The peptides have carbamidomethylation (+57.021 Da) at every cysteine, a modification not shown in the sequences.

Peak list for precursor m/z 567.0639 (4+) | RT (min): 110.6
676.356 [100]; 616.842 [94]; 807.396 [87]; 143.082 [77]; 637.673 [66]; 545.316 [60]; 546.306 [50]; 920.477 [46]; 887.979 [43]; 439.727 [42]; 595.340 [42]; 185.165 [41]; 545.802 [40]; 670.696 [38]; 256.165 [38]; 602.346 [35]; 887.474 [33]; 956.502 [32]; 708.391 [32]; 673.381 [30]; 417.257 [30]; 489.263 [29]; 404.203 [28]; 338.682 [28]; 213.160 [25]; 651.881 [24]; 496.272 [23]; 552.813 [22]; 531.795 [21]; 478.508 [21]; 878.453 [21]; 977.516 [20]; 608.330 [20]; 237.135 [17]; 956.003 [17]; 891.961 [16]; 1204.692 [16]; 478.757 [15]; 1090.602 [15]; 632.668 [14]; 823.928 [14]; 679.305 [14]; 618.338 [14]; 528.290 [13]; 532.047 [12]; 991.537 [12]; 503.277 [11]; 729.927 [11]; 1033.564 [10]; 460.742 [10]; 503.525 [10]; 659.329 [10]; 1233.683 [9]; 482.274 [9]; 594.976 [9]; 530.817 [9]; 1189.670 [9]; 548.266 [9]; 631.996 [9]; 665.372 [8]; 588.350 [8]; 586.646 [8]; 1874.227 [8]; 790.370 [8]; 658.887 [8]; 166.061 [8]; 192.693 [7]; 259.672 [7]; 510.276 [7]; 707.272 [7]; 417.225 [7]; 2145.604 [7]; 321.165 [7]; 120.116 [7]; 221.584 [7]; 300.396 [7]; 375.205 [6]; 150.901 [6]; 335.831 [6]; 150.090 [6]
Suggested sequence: [Carbamyl]-VLVHNVRELEILMMQNRK
Probability correct: 0.80
Also possible: another sequence or form (0.20)
Peak identities:
y5	676.36
b10^2+	616.84
y6	807.40
b1	143.08
y15^3+	637.67
y4	545.32
y7	920.48
y14^2+ iso1	887.98
int(LV-CO)	185.17
y16^3+	670.70
b2	256.17
y14^2+	887.47
y15^2+ iso1	956.50
y17^3+	708.39
b11^2+	673.38
y3	417.26
y6^2+	404.20
y5^2+	338.68
int(LV)	213.16
y15^4+	478.51
b10-NH3^2+	608.33
int(VH)	237.14
y15^2+	956.00
y15^4+ iso1	478.76
y4-NH3	528.29
y16^4+	503.28
b12^2+	729.93
y8	1033.56
y7^2+	460.74
y16^4+ iso1	503.53
y5-NH3	659.33
y6-NH3	790.37

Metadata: The specimen is from Trichoplusia ni. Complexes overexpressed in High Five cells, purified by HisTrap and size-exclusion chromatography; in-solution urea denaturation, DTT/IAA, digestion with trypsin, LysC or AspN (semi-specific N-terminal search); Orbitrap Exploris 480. Experimental condition: strain: High Five cells; material: purified recombinant human UBR4/KCMF1/CALM1 complex with copurified insect proteins; extract: HisTrap affinity and size-exclusion purification. Peptides were produced with trypsin as the protease. Instrument: Orbitrap Exploris 480 (fragmentation by HCD).